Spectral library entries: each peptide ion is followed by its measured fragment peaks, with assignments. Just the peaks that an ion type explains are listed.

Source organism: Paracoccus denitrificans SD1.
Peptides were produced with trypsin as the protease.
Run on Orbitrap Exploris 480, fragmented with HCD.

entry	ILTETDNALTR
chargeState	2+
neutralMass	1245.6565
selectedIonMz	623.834
| m/z | Abund | Ion |
| ----- | ----- | ----- |
| 86.0970 | 982 | imm. L/I |
| 102.0554 | 11 | imm. E |
| 175.1185 | 79 | y(1) |
| 187.1440 | 41 | int(LT-CO) |
| 197.1285 | 40 | int(LT-H2O) |
| 199.1804 | 862 | a(2) |
| 203.1024 | 110 | int(TE-CO) |
| 215.1384 | 58 | int(LT) |
| 227.1749 | 401 | b(2) |
| 231.0973 | 128 | int(TE) |
| 276.1660 | 57 | y(2) |
| 310.2136 | 21 | b(3)-H2O |
| 328.2207 | 49 | b(3) |
| 332.1441 | 14 | int(TET) |
| 389.2502 | 54 | y(3) |
| 439.2578 | 12 | b(4)-H2O |
| 451.2209 | 12 | y(8)-H2O^2+ |
| 460.2857 | 23 | y(4) |
| 501.7483 | 93 | y(9)-H2O^2+ |
| 510.7501 | 20 | y(9)^2+ |
| 557.3029 | 13 | y(5)-NH3 |
| 558.2889 | 125 | y(10)-H2O^2+ |
| 574.3295 | 200 | y(5) |
| 614.8259 | 58 | parent-H2O^2+ |
| 689.3563 | 134 | y(6) |
| 790.4050 | 459 | y(7) |
| 901.4302 | 37 | y(8)-H2O |
| 919.4468 | 264 | y(8) |
| 1002.4804 | 40 | y(9)-H2O |
| 1020.4943 | 999 | y(9) |
| 1133.5835 | 118 | y(10) |
$$$$
How sure: high

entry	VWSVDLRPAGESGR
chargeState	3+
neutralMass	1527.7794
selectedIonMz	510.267
| m/z | Abund | Ion |
| ----- | ----- | ----- |
| 112.0872 | 19 | imm. R-NH3 |
| 141.1022 | 27 | int(PA-CO) |
| 158.0929 | 17 | y(1)-NH3 |
| 159.0916 | 125 | imm. W |
| 159.1121 | 46 | int(SV-CO) |
| 169.0968 | 10 | int(PA) |
| 175.1189 | 70 | y(1) |
| 187.1070 | 22 | int(SV) |
| 201.1235 | 16 | int(DL-CO) |
| 229.1184 | 12 | int(DL) |
| 258.1599 | 197 | a(2) |
| 270.1921 | 16 | int(LR) |
| 274.1184 | 10 | int(WS) |
| 286.1545 | 110 | b(2) |
| 302.1339 | 26 | int(SVD) |
| 319.1719 | 55 | y(3) |
| 337.1654 | 13 | y(7)^2+ |
| 355.1770 | 17 | b(3)-H2O |
| 373.1863 | 10 | b(3) |
| 415.2186 | 26 | y(8)^2+ |
| 471.7592 | 616 | y(9)^2+ |
| 505.2388 | 11 | y(5) |
| 529.2729 | 107 | y(10)^2+ |
| 578.8075 | 97 | y(11)^2+ |
| 613.3143 | 24 | y(12)-H2O^2+ |
| 622.3227 | 999 | y(12)^2+ |
| 673.3262 | 130 | y(7) |
| 706.3571 | 39 | y(13)-H2O^2+ |
| 715.3623 | 252 | y(13)^2+ |
| 812.4003 | 19 | y(8)-NH3 |
| 1040.5048 | 20 | y(10)-NH3 |
$$$$
How sure: high

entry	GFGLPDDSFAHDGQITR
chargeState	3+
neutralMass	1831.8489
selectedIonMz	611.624
| m/z | Abund | Ion |
| ----- | ----- | ----- |
| 143.1178 | 85 | int(GL-CO) |
| 157.1085 | 20 | y(1)-H2O |
| 158.0928 | 28 | y(1)-NH3 |
| 171.1125 | 17 | int(GL) |
| 175.1189 | 124 | y(1) |
| 177.1022 | 364 | a(2) |
| 185.0921 | 31 | int(PD-CO) |
| 205.0970 | 253 | b(2) |
| 213.0870 | 43 | int(PD) |
| 215.1391 | 12 | int(IT) |
| 225.0989 | 11 | int(HD-CO) |
| 253.0928 | 52 | int(HD) |
| 262.1184 | 563 | b(3) |
| 276.1666 | 35 | y(2) |
| 328.1136 | 112 | int(PDD) |
| 347.2079 | 144 | a(4) |
| 375.2029 | 37 | b(4) |
| 389.2512 | 23 | y(3) |
| 413.7115 | 59 | y(7)^2+ |
| 415.1445 | 56 | int(PDDS) |
| 449.2341 | 35 | y(8)^2+ |
| 522.7637 | 23 | y(9)^2+ |
| 562.2134 | 27 | int(PDDSF) |
| 566.2797 | 97 | y(10)^2+ |
| 574.3298 | 179 | y(5) |
| 623.7940 | 141 | y(11)^2+ |
| 633.2501 | 31 | int(PDDSFA) |
| 681.3075 | 125 | y(12)^2+ |
| 689.3578 | 168 | y(6) |
| 720.8290 | 97 | y(13)-H2O^2+ |
| 729.8330 | 999 | y(13)^2+ |
| 786.3738 | 19 | y(14)^2+ |
| 809.3950 | 11 | y(7)-NH3 |
| 814.8823 | 67 | y(15)^2+ |
| 826.4147 | 237 | y(7) |
| 897.4527 | 181 | y(8) |
| 1044.5227 | 63 | y(9) |
| 1131.5582 | 51 | y(10) |
| 1246.5719 | 22 | y(11) |
| 1361.6013 | 21 | y(12) |
| 1458.6633 | 10 | y(13) |
$$$$
How sure: high

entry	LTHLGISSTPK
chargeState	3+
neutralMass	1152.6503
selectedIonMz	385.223
| m/z | Abund | Ion |
| ----- | ----- | ----- |
| 84.0813 | 63 | imm. K-NH3 |
| 86.0970 | 999 | imm. L/I |
| 110.0717 | 117 | imm. H |
| 129.1024 | 90 | y(1)-H2O |
| 130.0865 | 31 | y(1)-NH3 |
| 143.1180 | 108 | int(LG-CO) |
| 147.0767 | 19 | int(SS-CO) |
| 147.1127 | 75 | y(1) |
| 171.1128 | 44 | int(LG) |
| 175.0715 | 28 | int(SS) |
| 199.1085 | 20 | int(TP) |
| 211.1184 | 20 | int(TH-CO) |
| 215.1385 | 10 | b(2) |
| 221.1036 | 13 | int(TH-H2O) |
| 226.1547 | 70 | y(2)-H2O |
| 239.1147 | 146 | int(TH) |
| 244.1655 | 418 | y(2) |
| 251.1496 | 25 | int(HL) |
| 260.1421 | 12 | y(5)^2+ |
| 286.1388 | 12 | int(STP) |
| 308.1707 | 53 | y(6)-NH3^2+ |
| 334.1868 | 27 | b(3)-H2O |
| 345.2133 | 80 | y(3) |
| 352.1974 | 134 | b(3) |
| 409.2202 | 63 | int(THLG) |
| 414.2351 | 19 | y(4)-H2O |
| 421.2581 | 12 | int(HLGI) |
| 432.2446 | 62 | y(4) |
| 465.2827 | 21 | b(4) |
| 470.2655 | 52 | y(9)^2+ |
| 494.3105 | 65 | a(5) |
| 501.2651 | 11 | y(5)-H2O |
| 504.2927 | 31 | b(5)-H2O |
| 511.7875 | 12 | y(10)-H2O^2+ |
| 519.2772 | 221 | y(5) |
| 520.7903 | 72 | y(10)^2+ |
| 522.3036 | 165 | b(5) |
| 635.3872 | 29 | b(6) |
| 689.3795 | 69 | y(7) |
| 802.4643 | 90 | y(8) |
$$$$
How sure: high

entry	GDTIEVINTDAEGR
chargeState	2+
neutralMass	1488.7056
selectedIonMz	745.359
| m/z | Abund | Ion |
| ----- | ----- | ----- |
| 173.0558 | 34 | b(2) |
| 175.1193 | 46 | y(1) |
| 187.1440 | 135 | int(TI-CO) |
| 197.1286 | 30 | int(TI-H2O) |
| 199.0710 | 12 | int(DT-H2O) |
| 201.1234 | 25 | int(EV-CO) |
| 215.1389 | 109 | int(TI) |
| 217.0818 | 13 | int(DT) |
| 229.1178 | 31 | int(EV) |
| 232.1402 | 151 | y(2) |
| 243.1334 | 106 | int(IE) |
| 246.1085 | 32 | a(3) |
| 256.0925 | 220 | b(3)-H2O |
| 274.1030 | 493 | b(3) |
| 326.1702 | 34 | int(TIE-H2O) |
| 342.2041 | 42 | int(IEV) |
| 344.1810 | 64 | int(TIE) |
| 359.1927 | 98 | a(4) |
| 361.1818 | 37 | y(3) |
| 369.1762 | 193 | b(4)-H2O |
| 387.1870 | 78 | b(4) |
| 432.2203 | 174 | y(4) |
| 443.2491 | 39 | int(TIEV) |
| 488.2375 | 64 | a(5) |
| 498.2186 | 127 | b(5)-H2O |
| 516.2296 | 133 | b(5) |
| 547.2462 | 104 | y(5) |
| 587.3035 | 40 | a(6) |
| 597.2877 | 123 | b(6)-H2O |
| 615.2972 | 129 | b(6) |
| 630.2854 | 12 | y(6)-H2O |
| 648.2941 | 180 | y(6) |
| 710.3687 | 27 | b(7)-H2O |
| 728.3828 | 23 | b(7) |
| 762.3364 | 715 | y(7) |
| 857.4078 | 35 | y(8)-H2O |
| 858.3962 | 77 | y(8)-NH3 |
| 875.4208 | 999 | y(8) |
| 956.4739 | 25 | y(9)-H2O |
| 957.4608 | 49 | y(9)-NH3 |
| 974.4890 | 674 | y(9) |
| 1085.5210 | 106 | y(10)-H2O |
| 1103.5323 | 893 | y(10) |
| 1216.6136 | 62 | y(11) |
$$$$
How sure: high